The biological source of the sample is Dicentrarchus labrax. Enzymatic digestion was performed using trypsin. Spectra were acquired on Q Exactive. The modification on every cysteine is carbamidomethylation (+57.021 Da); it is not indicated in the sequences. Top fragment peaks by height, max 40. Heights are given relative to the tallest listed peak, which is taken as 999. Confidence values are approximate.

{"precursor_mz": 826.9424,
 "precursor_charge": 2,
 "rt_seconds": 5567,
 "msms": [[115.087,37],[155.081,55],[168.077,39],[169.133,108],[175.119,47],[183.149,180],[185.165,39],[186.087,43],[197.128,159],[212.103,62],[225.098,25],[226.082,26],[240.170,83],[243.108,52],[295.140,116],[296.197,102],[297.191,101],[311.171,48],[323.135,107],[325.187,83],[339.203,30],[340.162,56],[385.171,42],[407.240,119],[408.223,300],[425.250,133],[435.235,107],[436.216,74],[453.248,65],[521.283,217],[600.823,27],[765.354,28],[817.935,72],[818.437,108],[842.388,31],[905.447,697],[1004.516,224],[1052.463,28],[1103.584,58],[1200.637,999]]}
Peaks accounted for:
175.12  y1+
521.28  y4+
905.45  y8+
1004.52  y9+
1103.58  y10+
1200.64  y11+
600.82  y11++
186.09  b2+
243.11  b3+
340.16  b4+
453.25  b5+
168.08  b2-H2O+
225.10  b3-H2O+
226.08  b3-NH3+
323.14  b4-NH3+
435.24  b5-H2O+
436.22  b5-NH3+
425.25  a5+
817.94  parent-H2O++
155.08  internal GP
169.13  internal PV-CO
197.13  internal PV
212.10  internal GGP
296.20  internal PVV
325.19  internal GGPI
385.17  internal PTAD
818.44  parent-H2O++ isotope
Putative peptide: QGGPIPVVPTADFQAR - firm, 99%
Monoisotopic mass: 1651.8682 Da
Mass error: +1.2 ppm
Bonds covered: 9 of 15
Protein match: glutamate dehydrogenase [NAD(P)(+)] (glud1b, A0A8C4IDJ8)
Species: Dicentrarchus labrax
Measured neutral mass: 1651.870 Da
Residues the ladder does not order: Q1-G2, P9-D12, F13-A15